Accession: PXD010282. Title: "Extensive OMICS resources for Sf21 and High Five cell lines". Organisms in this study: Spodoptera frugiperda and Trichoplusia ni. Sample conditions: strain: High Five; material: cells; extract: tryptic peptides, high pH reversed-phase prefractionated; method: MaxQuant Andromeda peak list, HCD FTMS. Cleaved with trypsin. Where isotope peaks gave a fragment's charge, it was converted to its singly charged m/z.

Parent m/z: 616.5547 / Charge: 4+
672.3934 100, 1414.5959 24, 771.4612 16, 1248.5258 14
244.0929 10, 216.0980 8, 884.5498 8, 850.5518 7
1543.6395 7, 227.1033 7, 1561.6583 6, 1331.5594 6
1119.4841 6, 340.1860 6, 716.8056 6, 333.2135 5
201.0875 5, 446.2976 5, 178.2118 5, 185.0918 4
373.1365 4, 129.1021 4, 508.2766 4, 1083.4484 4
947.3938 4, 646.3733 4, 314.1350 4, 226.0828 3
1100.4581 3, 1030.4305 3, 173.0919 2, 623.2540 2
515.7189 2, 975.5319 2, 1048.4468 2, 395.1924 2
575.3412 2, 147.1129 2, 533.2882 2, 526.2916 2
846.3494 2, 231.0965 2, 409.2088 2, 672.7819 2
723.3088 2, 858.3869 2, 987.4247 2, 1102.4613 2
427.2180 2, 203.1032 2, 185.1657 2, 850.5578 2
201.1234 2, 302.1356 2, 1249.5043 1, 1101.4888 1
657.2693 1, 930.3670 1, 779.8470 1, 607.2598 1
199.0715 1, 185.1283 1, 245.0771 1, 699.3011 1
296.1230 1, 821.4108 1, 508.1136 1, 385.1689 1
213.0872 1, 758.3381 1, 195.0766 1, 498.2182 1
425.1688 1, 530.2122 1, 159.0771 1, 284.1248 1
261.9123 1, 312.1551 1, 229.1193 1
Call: NEESKEETTAETTEIVPEISVK, 0.99
Mods: none | Calculated mass: 2462.1912 Da | Share of listed intensity explained: 71% | Cleavages seen: 14 of 21 | Protein match: Uncharacterized protein LOC113497167 isoform X2 (LOC113497167, A0A7E5VVM4) | Residues: 260-281 | Species: Trichoplusia ni | Stretches of unproven order: N1-E2, S4-E7, T12-E14, S20-V21
Peak annotations: y1-H2O 129.10, y1 147.11, internal TA 173.09, internal TT-H2O 185.09, internal AE 201.09, internal IS 201.12, internal TT 203.10, internal ET-H2O 213.09, a2 216.10, b2-H2O 226.08, internal PE 227.10, internal ET 231.10, b2 244.09, internal TAE-H2O 284.12, internal TAE 302.14, y3 333.21, internal PEI 340.19, b3 373.14, internal PEIS 427.22, y4 446.30, b9-H2O(2+) 515.72, internal PEISV 526.29, y5 575.34, y6 672.39, b6-H2O 699.30, b13-H2O(2+) 716.81, y7 771.46, b7 846.35, y8 884.55, b8-NH3 930.37, b8 947.39, b9-H2O 1030.43, b9 1048.45, b10-NH3 1102.46, b10 1119.48, b11 1248.53, b12-H2O 1331.56, b14-H2O 1561.66